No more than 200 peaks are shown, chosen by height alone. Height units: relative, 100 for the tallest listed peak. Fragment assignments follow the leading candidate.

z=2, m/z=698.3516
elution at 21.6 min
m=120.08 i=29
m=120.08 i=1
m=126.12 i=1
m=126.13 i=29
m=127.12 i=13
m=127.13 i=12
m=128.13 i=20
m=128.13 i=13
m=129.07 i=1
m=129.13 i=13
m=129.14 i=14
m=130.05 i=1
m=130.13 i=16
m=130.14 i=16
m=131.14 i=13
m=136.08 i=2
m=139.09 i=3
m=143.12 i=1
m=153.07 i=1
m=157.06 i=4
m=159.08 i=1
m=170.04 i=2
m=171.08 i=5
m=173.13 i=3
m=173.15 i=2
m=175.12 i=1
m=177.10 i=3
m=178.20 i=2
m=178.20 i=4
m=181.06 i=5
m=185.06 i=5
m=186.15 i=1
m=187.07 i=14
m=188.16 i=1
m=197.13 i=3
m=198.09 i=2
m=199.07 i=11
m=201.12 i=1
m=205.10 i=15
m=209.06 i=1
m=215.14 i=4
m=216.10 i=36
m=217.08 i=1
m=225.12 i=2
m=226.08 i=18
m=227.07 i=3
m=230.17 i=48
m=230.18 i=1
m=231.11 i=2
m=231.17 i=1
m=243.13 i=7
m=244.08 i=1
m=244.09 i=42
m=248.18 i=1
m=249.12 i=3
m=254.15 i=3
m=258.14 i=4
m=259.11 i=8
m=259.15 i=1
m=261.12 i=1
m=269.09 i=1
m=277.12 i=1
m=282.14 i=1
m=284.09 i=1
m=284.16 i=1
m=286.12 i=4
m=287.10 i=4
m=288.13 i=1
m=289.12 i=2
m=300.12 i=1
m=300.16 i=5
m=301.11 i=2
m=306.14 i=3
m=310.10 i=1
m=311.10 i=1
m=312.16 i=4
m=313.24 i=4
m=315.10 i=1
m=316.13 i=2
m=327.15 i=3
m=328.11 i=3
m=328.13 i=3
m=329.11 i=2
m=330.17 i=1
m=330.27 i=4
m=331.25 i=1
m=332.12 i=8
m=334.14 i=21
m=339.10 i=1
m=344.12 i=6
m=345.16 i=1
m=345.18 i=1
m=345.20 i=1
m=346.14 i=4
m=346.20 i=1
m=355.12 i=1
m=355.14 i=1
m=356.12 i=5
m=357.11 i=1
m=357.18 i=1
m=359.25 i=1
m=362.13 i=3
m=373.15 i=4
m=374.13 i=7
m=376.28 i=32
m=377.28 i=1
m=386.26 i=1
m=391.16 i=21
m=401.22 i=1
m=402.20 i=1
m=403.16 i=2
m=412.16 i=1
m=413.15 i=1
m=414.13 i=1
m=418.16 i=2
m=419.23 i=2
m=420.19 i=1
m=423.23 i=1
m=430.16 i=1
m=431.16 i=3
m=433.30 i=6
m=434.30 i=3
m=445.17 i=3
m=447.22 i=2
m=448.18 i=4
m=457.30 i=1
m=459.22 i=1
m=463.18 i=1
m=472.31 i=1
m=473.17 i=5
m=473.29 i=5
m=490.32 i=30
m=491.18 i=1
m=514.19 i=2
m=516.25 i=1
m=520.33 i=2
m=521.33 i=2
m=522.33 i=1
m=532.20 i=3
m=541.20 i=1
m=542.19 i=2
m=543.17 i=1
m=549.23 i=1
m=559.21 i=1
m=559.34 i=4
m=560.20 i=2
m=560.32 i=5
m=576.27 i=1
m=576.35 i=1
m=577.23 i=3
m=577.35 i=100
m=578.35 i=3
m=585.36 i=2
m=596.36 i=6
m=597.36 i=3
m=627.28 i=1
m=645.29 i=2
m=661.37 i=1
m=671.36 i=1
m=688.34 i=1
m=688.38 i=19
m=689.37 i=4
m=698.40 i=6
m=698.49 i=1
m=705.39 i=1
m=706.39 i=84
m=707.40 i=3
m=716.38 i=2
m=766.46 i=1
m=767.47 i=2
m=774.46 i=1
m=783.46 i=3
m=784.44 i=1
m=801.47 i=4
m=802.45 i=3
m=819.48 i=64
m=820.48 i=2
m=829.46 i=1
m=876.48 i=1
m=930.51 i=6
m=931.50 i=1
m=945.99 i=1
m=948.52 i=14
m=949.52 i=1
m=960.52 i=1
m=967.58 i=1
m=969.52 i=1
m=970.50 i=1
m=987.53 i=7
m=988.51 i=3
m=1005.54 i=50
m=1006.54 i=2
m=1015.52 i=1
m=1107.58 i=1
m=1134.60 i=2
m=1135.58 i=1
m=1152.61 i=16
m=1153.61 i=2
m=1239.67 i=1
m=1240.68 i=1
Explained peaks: 376.28 [y1 +K[+229.1629]], 490.32 [y2 +N], 577.35 [y3 +S], 706.39 [y4 +E], 819.48 [y5 +L], 948.52 [y6 +E], 1005.54 [y7 +G], 1152.61 [y8 +F], 244.09 [b2 +NE], 391.16 [b3 +F], 448.18 [b4 +G], 577.23 [b5 +E], 359.25 [y1-17], 472.31 [y2-18], 473.29 [y2-17], 559.34 [y3-18], 560.32 [y3-17], 688.38 [y4-18], 689.37 [y4-17], 801.47 [y5-18], 802.45 [y5-17], 930.51 [y6-18], 931.50 [y6-17], 987.53 [y7-18], 988.51 [y7-17], 1134.60 [y8-18], 1135.58 [y8-17], 226.08 [b2-18], 227.07 [b2-17], 373.15 [b3-18], 374.13 [b3-17], 431.16 [b4-17], 559.21 [b5-18], 560.20 [b5-17], 216.10 [a2], 420.19 [a4], 549.23 [a5], 159.08 [int(GE-28)], 177.10 [int(FG-28)], 187.07 [int(GE)], 199.07 [int(ES-18)], 205.10 [int(FG)], 215.14 [int(EL-28)], 217.08 [int(ES)], 225.12 [int(EL-18)], 243.13 [int(EL)], 249.12 [int(EF-28)], 259.11 [int(EF-18)], 277.12 [int(EF)], 282.14 [int(GEL-18)], 300.16 [int(GEL)], 312.16 [int(LES-18)], 316.13 [int(EFG-18)], 330.17 [int(LES)], 334.14 [int(EFG)], 447.22 [int(FGEL)], 463.18 [int(EFGE)], 120.08 [immonium F], 230.17 [whole tag], 126.12 [reporter], 126.13 [reporter], 127.12 [reporter], 127.13 [reporter], 128.13 [reporter], 128.13 [reporter], 129.13 [reporter], 129.14 [reporter], 130.13 [reporter], 130.14 [reporter], 131.14 [reporter], 231.17 [whole tag 13C], 377.28 [y1 13C], 578.35 [y3 13C], 707.40 [y4 13C], 820.48 [y5 13C], 949.52 [y6 13C], 1006.54 [y7 13C], 1153.61 [y8 13C]
Top hit: NEFGELESNK[+229.1629]
Reliability: 99%
Calculated monoisotopic mass: 1394.6881 Da
Error: +0.4 ppm
Intensity explained: 80%
Source protein: Protein-glutamine gamma-glutamyltransferase 2 (Tgm2, P21981)
Protein positions: 318-327
Precursor neutral mass: 1394.689 Da
Residues whose order the peaks leave open: N1-E2

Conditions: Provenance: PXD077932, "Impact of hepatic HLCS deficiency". In terms of species, the sample is from Mus musculus. Experimental condition: run type: fraction series; material: liver; genotype: Hlcs floxed; time: 24 h fasted; tmt mix: eGFP-injected control and iCre-injected Hlcs liver knockout; fraction: 1. The proteins were cleaved with trypsin. Instrument: Orbitrap Fusion Lumos (fragmentation by HCD).